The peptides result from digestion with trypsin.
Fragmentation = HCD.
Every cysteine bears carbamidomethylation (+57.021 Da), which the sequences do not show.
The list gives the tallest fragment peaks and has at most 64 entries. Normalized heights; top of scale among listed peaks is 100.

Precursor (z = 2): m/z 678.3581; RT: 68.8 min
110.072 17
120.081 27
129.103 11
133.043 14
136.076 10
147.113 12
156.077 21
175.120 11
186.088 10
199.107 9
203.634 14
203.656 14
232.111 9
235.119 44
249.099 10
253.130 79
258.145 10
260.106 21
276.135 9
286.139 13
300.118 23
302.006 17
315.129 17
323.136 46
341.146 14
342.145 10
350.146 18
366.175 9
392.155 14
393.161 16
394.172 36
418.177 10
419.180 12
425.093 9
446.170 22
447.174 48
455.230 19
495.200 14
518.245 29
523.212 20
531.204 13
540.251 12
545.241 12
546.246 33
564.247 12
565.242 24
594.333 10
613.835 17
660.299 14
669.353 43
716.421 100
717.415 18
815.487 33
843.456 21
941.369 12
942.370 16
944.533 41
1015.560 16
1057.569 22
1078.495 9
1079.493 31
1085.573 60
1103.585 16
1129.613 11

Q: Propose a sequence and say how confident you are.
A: EPNAEVPRPIPH
Assignment confidence: confident, 99%
Runners-up: none found

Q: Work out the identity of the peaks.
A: {"110.072": "immonium H", "156.077": "y1", "186.088": "internal NA", "199.107": "a2", "235.119": "y2-H2O", "253.130": "y2", "315.129": "internal NAE", "323.136": "b3-H2O", "341.146": "b3", "394.172": "b4-H2O", "523.212": "b5-H2O", "613.835": "y11++", "669.353": "precursor-H2O++", "716.421": "y6", "815.487": "y7", "944.533": "y8", "1015.560": "y9", "1085.573": "b10-H2O", "1103.585": "b10", "1129.613": "y10"}

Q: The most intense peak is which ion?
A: What appears at m/z 716.421 is y6, namely the last 6 residues (PRPIPH), charge 1+.

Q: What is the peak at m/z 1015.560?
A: m/z 1015.560 = y9; the last 9 residues (AEVPRPIPH), charge 1+.

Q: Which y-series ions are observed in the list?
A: y1, y2, y6, y7, y8, y9, y10 and y11.

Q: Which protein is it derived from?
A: OCIA domain-containing protein 1 (OCIAD1, Q9NX40), residues 9 to 20.